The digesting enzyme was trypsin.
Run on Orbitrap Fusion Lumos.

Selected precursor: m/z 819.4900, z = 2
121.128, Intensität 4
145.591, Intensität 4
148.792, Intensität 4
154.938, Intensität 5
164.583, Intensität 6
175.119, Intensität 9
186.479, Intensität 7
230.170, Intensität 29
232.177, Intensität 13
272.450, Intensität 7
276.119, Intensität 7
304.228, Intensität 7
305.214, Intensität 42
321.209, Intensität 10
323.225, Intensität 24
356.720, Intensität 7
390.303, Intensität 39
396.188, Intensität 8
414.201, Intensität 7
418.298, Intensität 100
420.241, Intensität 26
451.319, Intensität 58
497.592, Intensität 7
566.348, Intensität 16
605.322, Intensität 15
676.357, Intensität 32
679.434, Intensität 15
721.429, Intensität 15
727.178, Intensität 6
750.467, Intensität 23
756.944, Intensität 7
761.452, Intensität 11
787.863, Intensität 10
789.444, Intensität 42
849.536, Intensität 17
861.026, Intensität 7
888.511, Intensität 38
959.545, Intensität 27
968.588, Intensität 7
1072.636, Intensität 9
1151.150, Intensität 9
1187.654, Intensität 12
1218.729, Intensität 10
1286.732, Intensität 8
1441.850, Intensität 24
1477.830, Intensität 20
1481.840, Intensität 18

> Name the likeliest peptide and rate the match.
(tmtpro)-N(deam)GQALVALDK(tmtpro)
Estimated probability: 99%

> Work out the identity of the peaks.
* 305.214 = cleaved tag
* 420.241 = b1
* 451.319 = y1
* 566.348 = y2
* 605.322 = b3
* 676.357 = b4
* 679.434 = y3
* 750.467 = y4
* 761.452 = a5
* 789.444 = b5
* 849.536 = y5
* 888.511 = b6
* 959.545 = b7
* 1072.636 = b8
* 1187.654 = b9
* 1218.729 = y9

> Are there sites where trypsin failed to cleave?
No site was missed.